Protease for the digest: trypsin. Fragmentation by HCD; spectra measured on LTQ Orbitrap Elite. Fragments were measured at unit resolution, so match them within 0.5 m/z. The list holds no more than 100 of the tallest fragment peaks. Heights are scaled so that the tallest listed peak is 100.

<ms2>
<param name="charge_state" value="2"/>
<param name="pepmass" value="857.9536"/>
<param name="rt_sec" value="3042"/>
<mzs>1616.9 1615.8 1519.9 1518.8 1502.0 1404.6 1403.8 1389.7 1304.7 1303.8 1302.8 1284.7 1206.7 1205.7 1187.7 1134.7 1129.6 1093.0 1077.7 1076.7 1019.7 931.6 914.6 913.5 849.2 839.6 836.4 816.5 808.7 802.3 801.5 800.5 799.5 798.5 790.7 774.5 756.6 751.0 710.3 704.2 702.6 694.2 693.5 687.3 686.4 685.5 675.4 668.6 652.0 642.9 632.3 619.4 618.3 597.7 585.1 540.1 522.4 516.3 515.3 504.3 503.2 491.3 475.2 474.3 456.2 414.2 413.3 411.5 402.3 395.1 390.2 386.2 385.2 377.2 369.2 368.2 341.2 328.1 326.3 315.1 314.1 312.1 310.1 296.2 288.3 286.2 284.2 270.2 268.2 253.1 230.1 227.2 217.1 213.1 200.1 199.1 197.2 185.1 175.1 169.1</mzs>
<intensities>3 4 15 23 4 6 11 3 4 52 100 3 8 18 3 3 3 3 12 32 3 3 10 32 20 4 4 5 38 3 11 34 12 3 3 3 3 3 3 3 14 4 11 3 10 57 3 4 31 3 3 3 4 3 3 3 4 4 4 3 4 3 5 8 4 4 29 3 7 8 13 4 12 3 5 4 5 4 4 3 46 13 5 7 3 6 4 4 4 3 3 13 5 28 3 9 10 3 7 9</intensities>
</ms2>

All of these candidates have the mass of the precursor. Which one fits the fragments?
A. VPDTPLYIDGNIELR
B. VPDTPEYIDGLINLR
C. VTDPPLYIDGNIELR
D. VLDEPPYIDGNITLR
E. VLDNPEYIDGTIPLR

The answer is B, VPDTPEYIDGLINLR.

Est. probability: 99%
Fragment matches: a2 at 169.1, y1 at 175.1, b2 at 197.2, y2-H2O at 270.2, a3 at 284.2, y2 at 288.3, b3 at 312.1, a4 or y3-NH3 at 385.2, y3 at 402.3, b4 at 413.3, b4 isotope at 414.2, y4 at 515.3, y11++ at 652.0, y6 at 685.5, y6 isotope at 686.4, y12-H2O++ at 693.5, y12++ at 702.6, a7 at 774.5, y14-H2O++ at 799.5, y7 at 800.5, y7 isotope at 801.5, y14++ at 808.7, precursor-H2O++ at 849.2, y8 at 913.5, y8 isotope at 914.6, y9 at 1076.7, y9 isotope at 1077.7, y10-H2O at 1187.7, y10 at 1205.7, y10 isotope at 1206.7, y11-H2O at 1284.7, y11 at 1302.8, y11 isotope at 1303.8, y12 at 1403.8, y12 isotope at 1404.6, y13 at 1518.8, y13 isotope at 1519.9, y14 at 1615.8, y14 isotope at 1616.9